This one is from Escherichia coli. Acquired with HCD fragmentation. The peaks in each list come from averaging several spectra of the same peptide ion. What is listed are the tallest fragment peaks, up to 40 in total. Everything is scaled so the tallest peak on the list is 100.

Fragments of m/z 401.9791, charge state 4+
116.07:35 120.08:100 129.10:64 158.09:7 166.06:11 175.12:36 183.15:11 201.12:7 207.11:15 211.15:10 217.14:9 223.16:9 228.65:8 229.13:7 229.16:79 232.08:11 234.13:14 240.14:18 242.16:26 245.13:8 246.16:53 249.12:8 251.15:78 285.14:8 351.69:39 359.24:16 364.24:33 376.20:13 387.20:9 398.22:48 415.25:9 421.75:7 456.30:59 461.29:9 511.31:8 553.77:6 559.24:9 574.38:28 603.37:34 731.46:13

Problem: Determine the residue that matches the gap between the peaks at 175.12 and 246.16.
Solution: Gap: 71.04 | Match: alanine (A) | Residue mass: 71.04

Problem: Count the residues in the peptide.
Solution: 13 residues in total.

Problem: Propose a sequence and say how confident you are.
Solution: LHFISFEKFPLAR
Estimated confidence: confident

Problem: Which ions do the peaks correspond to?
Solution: 120.08 (Imm-F) | 158.09 (y1-NH3) | 175.12 (y1) | 183.15 (PL-CO internal) | 201.12 (IS internal) | 211.15 (PL internal) | 217.14 (FP-CO internal) | 223.16 (a2) | 228.65 (y4^2) | 229.13 (y2-NH3) | 245.13 (FP internal) | 246.16 (y2) | 251.15 (b2) | 285.14 (HF internal) | 359.24 (y3) | 398.22 (b3) | 421.75 (y7-H2O^2) | 456.30 (y4) | 511.31 (b4) | 603.37 (y5) | 731.46 (y6)